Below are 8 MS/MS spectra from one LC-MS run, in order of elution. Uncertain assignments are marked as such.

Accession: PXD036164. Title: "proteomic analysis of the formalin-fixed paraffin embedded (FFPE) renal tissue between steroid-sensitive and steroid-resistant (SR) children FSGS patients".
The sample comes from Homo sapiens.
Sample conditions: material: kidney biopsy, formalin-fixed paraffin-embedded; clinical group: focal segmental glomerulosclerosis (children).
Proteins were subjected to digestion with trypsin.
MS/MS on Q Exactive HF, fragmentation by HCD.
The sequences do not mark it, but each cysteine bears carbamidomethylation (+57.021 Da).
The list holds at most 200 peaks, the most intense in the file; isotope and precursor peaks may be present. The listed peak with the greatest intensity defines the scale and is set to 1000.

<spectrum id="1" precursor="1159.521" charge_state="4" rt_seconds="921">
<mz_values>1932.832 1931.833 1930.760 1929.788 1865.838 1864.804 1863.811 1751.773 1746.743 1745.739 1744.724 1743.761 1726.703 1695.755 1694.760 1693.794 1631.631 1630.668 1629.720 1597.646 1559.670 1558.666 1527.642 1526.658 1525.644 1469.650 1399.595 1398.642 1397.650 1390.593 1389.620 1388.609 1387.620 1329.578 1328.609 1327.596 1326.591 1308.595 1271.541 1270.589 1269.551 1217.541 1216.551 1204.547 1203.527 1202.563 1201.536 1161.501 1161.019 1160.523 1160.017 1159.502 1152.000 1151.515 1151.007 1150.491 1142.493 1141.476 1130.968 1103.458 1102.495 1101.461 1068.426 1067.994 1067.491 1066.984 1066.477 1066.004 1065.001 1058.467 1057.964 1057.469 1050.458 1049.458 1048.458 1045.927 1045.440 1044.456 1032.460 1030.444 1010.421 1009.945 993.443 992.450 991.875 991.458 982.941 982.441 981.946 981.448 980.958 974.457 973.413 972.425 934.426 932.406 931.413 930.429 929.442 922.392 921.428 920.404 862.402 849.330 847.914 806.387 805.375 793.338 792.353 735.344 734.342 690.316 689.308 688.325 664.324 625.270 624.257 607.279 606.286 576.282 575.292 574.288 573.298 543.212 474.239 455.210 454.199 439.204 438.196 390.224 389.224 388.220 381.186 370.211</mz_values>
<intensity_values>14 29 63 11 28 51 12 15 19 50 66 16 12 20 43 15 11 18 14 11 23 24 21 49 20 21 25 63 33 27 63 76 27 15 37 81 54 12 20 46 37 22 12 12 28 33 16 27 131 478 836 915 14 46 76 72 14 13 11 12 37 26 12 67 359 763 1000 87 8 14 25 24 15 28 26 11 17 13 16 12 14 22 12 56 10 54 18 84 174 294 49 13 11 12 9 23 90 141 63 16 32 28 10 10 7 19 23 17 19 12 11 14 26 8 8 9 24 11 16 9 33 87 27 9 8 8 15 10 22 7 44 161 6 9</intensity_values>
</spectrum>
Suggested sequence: none found

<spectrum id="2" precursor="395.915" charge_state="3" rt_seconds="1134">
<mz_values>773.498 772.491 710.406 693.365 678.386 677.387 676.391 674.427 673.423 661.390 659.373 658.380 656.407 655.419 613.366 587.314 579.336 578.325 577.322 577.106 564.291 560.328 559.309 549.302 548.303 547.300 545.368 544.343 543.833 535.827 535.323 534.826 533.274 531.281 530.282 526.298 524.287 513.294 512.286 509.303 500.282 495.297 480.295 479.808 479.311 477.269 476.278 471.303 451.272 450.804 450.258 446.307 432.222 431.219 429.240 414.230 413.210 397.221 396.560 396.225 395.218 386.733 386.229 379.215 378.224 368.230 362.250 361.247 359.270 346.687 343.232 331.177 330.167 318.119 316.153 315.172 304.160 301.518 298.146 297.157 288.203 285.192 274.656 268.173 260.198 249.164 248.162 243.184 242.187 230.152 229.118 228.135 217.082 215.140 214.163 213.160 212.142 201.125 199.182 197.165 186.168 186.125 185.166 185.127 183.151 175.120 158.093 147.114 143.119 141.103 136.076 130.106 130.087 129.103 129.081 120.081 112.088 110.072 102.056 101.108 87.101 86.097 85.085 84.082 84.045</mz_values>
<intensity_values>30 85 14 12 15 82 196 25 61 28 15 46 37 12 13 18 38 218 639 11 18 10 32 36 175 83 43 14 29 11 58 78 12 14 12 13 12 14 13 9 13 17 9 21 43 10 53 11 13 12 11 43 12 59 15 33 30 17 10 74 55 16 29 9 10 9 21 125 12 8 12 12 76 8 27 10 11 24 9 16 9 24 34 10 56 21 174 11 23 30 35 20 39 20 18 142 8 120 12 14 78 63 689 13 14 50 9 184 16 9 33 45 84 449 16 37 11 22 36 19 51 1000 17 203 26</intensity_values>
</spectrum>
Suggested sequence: VEGKVQVSVLK
Reliability: 0.99
Molecular formula: C53H96N14O16
Backbone bonds with an ion: 10 of 10
Peak annotations:
mz,ion
84.045,E-H2O immonium
84.082,K-NH3 immonium
85.085,K-NH3 immonium 13C
86.097,L/I immonium
87.101,L/I immonium 13C
101.108,K immonium
102.056,E immonium
129.103,y1-H2O+
130.087,y1-NH3+
130.106,y1-H2O+ 13C
147.114,y1+
201.125,a2+
215.140,y4-NH3++
229.118,b2+
242.187,y2-H2O+
260.198,y2+
285.192,GKV internal
359.270,y3+
414.230,b4+
446.307,y4+
450.804,y8++
479.311,y9++
479.808,y9++ 13C
495.297,b5-H2O+
513.294,b5+
534.826,y10-H2O++
535.323,y10-H2O++ 13C
535.827,y10-H2O++ 13C2
543.833,y10++
545.368,y5+
655.419,y6-H2O+
656.407,y6-NH3+
673.423,y6+
674.427,y6+ 13C
772.491,y7+
773.498,y7+ 13C

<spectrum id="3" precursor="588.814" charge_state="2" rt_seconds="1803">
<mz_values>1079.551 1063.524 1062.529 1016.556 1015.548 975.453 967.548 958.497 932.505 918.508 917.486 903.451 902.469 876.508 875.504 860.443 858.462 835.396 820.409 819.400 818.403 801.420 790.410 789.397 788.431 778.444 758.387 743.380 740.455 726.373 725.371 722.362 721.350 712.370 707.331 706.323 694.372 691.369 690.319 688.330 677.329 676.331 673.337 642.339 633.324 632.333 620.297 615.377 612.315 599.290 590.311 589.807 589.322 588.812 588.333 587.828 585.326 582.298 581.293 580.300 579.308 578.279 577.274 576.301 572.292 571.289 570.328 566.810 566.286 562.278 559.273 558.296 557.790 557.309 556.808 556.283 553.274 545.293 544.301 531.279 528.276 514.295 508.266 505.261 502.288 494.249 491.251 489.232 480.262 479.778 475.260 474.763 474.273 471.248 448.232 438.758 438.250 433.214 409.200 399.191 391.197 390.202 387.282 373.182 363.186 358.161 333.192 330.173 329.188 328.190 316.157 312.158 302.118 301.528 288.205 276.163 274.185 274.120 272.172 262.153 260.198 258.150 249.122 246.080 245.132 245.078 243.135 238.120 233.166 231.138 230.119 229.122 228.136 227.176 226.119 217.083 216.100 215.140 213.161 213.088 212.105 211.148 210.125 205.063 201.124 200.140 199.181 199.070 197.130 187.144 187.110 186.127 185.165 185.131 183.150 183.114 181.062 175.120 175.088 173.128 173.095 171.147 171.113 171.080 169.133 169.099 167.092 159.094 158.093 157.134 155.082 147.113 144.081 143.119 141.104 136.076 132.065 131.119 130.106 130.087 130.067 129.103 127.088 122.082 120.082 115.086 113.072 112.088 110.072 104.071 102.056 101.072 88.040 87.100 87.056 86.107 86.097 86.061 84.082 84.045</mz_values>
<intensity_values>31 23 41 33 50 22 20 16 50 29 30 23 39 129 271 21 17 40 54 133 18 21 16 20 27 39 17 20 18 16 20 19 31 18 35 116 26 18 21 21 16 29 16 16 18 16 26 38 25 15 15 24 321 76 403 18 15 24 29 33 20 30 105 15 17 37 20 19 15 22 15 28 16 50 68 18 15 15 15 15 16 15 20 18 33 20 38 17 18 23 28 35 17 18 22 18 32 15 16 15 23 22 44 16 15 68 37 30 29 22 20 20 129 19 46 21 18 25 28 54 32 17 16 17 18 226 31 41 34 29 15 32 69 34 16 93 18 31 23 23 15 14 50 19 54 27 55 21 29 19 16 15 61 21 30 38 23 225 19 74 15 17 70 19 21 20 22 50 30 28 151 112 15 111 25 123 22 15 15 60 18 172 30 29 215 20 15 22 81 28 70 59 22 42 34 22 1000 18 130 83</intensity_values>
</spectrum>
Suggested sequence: unidentified
Seems to contain ions of: DEILEWESR [z=2] - y1+ 175.120, b2+ 245.078, y2+ 262.153, b3+ 358.161, y3+ 391.197, b4+ 471.248, y4+ 577.274, y6+ 819.400

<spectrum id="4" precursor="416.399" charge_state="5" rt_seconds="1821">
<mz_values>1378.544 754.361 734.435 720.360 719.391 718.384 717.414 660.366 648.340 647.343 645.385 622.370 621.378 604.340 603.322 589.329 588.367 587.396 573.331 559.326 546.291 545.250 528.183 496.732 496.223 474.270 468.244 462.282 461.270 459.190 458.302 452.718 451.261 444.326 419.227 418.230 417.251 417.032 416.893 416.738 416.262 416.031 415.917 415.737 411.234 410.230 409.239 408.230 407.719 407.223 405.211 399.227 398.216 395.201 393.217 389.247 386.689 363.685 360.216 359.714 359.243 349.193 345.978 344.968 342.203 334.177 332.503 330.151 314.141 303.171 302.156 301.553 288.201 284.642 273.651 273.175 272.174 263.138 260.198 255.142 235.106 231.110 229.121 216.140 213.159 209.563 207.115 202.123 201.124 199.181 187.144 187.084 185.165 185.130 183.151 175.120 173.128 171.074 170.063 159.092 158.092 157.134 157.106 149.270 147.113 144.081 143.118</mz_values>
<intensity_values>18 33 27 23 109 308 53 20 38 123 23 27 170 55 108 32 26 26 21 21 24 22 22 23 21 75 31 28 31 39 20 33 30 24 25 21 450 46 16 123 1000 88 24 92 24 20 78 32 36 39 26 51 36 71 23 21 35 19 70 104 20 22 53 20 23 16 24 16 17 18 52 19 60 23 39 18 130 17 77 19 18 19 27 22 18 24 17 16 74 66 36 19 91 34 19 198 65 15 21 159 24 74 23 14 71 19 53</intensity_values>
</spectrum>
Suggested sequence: M[+15.9949]NEHLLFWSDWGHHPR
Reliability: 0.99
Molecular formula: C95H128N28O24S
Backbone bonds with an ion: 10 of 15
Peak annotations:
mz,ion
158.092,y1-NH3+
159.092,W immonium
175.120,y1+
255.142,y2-NH3+
272.174,y2+
273.175,y2+ 13C
273.651,y4++
302.156,y5++
386.689,y6-NH3++
395.201,y6++
409.239,y3+
452.718,y7++
496.223,y8++
528.183,b4+
546.291,y4+
603.322,y5+
754.361,b6+

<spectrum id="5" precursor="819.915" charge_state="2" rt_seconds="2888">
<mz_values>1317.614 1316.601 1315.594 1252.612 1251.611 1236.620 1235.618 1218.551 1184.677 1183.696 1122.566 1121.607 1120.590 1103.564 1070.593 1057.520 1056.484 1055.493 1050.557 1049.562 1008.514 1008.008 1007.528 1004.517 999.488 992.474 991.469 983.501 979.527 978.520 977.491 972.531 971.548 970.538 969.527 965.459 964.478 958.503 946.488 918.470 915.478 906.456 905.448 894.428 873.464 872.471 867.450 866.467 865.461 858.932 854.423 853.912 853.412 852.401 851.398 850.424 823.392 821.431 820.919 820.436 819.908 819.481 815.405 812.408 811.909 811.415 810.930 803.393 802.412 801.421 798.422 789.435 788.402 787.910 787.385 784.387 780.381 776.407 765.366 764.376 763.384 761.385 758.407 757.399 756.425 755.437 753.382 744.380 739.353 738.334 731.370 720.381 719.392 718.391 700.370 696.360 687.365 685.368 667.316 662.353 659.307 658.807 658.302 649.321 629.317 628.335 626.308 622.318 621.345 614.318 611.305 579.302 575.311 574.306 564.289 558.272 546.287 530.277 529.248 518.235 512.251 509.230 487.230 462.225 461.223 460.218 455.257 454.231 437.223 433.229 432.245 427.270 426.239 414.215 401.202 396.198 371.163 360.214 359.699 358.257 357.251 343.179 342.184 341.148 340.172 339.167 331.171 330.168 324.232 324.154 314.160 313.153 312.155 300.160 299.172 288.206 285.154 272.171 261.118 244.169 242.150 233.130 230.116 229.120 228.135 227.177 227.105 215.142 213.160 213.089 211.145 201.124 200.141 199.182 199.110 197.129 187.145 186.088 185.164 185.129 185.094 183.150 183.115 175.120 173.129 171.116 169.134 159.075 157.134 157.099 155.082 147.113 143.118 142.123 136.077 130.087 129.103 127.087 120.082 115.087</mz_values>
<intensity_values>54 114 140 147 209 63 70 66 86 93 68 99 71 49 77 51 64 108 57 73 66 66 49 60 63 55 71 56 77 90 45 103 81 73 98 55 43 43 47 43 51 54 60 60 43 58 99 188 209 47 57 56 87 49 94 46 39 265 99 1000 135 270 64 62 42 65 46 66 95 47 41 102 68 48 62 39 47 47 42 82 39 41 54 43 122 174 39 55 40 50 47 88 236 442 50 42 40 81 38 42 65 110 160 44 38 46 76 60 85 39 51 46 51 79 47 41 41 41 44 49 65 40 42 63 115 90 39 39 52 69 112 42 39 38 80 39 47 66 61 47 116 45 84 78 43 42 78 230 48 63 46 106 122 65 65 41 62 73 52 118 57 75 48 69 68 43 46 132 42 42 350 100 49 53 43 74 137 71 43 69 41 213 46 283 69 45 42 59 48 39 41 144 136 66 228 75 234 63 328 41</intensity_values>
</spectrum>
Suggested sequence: LPLPYGFSAM[+15.9949]QGWR
Reliability: 0.75
Peak annotations:
mz,ion
120.082,F immonium
136.077,Y immonium
175.120,y1+
183.150,a2+
211.145,b2+
324.232,b3+
546.287,y4+
629.317,y5-CH4SO+
658.302,y11++
658.807,y11++ 13C
659.307,y11++ 13C2
787.385,y7-CH4SO+
787.910,precursor-CH4SO++
819.908,precursor++
1218.551,y10+
1315.594,y11+
1316.601,y11+ 13C
1317.614,y11+ 13C2

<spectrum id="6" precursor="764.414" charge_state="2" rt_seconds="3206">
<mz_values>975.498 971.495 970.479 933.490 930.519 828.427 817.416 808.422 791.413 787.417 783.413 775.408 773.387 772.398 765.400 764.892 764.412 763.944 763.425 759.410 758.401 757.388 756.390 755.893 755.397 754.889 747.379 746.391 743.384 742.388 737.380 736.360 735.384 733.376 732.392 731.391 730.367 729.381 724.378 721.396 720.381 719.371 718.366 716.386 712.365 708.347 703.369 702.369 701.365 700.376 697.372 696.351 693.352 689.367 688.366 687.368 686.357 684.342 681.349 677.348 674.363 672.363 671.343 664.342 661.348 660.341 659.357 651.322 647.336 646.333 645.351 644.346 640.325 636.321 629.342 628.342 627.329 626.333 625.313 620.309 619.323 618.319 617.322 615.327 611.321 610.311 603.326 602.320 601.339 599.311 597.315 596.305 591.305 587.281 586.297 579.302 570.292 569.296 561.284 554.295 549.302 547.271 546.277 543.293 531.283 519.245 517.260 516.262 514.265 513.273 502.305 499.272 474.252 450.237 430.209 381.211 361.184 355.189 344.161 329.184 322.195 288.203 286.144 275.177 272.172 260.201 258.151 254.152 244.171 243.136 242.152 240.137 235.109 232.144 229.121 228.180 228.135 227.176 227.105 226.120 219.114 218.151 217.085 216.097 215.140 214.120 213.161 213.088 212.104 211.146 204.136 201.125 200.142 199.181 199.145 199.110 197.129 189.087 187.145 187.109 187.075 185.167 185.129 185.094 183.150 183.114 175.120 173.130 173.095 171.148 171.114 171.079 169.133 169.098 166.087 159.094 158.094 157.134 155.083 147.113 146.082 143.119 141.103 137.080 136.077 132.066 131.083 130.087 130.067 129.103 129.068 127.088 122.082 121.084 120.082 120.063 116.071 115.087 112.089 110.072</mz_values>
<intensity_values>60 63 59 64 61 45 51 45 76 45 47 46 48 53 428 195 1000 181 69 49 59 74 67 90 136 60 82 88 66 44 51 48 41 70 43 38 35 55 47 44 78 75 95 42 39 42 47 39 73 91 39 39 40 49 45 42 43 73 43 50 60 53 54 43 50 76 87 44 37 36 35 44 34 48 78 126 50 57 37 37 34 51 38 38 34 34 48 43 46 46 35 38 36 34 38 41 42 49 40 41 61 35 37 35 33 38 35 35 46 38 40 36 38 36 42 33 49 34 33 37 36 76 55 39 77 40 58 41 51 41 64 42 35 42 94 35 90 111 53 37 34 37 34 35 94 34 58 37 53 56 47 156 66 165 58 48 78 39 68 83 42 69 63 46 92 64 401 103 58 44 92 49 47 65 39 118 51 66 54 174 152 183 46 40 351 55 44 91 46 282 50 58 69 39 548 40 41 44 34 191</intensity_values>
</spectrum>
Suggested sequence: no reliable match

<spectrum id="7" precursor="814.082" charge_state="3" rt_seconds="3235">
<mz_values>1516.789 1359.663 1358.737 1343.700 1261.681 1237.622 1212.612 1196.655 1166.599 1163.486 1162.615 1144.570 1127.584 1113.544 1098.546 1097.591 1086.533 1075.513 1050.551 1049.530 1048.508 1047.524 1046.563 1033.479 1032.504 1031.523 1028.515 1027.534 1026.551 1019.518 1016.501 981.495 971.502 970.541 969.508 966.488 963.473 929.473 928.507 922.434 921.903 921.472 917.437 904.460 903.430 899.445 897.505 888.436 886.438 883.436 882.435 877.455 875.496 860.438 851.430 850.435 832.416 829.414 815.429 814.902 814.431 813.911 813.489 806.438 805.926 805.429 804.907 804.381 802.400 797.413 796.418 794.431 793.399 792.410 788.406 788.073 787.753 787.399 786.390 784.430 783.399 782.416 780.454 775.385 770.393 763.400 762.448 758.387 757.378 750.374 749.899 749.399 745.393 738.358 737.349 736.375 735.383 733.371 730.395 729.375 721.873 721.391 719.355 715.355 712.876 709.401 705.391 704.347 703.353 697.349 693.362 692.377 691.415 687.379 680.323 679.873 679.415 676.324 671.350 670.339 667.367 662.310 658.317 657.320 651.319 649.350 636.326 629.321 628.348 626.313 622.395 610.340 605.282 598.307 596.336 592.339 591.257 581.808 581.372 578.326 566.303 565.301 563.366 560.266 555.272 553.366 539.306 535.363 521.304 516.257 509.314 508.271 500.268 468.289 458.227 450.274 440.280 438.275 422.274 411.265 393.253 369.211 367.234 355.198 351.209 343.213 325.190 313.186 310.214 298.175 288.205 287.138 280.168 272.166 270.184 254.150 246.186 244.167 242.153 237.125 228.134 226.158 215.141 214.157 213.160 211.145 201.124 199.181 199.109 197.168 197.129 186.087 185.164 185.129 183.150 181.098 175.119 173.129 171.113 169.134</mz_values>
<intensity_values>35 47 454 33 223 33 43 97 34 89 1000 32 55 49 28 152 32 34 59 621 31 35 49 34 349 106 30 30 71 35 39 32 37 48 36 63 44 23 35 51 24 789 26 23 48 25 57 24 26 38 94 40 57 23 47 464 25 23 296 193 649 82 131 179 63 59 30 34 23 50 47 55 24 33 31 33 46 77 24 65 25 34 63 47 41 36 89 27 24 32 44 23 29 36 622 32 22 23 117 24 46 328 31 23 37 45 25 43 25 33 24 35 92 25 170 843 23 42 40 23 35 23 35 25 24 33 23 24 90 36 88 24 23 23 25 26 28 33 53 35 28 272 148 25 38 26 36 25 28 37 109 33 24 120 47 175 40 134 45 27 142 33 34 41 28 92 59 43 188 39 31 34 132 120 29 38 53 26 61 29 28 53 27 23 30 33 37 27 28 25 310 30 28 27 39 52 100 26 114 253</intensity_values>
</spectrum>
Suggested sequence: no peptide assigned

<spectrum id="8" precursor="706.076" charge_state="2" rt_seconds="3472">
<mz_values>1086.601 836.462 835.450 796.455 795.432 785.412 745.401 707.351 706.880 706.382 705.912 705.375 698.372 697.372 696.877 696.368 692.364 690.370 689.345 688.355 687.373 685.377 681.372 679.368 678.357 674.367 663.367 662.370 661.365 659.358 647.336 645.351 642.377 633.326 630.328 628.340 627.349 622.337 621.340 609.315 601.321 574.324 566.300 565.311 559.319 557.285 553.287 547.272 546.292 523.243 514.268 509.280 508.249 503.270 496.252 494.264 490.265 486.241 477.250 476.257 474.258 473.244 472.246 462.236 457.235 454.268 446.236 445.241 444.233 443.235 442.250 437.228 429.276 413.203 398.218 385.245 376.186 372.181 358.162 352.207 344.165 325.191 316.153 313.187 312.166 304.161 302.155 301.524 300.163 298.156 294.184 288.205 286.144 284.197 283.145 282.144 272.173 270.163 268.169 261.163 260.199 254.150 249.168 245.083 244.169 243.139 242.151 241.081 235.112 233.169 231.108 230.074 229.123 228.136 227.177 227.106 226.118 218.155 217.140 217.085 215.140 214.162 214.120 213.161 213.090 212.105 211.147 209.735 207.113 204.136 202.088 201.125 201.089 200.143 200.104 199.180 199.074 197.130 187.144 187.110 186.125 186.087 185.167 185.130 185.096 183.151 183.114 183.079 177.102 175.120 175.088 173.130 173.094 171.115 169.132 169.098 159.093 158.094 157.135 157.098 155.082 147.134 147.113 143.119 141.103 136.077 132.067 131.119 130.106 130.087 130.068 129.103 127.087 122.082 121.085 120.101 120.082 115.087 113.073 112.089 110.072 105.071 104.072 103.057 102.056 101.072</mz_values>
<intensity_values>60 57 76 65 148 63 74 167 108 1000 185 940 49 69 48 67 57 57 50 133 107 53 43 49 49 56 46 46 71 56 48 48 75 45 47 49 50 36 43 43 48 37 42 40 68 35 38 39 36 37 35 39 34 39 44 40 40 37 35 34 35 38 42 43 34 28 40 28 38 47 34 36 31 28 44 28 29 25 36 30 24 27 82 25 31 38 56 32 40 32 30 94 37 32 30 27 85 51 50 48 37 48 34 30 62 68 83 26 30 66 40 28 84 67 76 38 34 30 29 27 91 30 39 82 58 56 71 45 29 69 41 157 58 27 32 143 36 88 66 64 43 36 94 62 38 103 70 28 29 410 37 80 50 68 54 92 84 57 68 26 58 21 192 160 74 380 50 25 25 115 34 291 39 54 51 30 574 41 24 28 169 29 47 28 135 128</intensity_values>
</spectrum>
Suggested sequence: none found